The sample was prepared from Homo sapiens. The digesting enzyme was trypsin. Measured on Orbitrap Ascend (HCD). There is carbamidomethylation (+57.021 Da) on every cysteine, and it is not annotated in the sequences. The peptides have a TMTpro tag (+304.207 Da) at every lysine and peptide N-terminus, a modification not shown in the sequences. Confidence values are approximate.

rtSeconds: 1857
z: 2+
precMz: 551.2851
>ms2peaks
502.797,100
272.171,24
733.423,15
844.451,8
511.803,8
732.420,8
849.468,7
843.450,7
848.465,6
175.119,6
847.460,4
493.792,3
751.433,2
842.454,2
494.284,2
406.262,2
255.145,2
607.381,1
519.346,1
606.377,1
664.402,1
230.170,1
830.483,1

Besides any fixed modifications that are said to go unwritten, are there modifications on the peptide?
Yes, record phosphorylation on S5.

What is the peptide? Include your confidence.
TLSGS[Phospho]PR
Est. probability: 0.99

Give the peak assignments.
y2 272.171 | b5-H3PO4 732.420 | y1 175.119 | b1 406.262 | y2-NH3 255.145 | b2 519.346 | b3 606.377

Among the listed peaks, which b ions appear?
b1, b2 and b3.

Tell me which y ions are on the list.
y1 and y2.

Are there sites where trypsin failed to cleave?
None.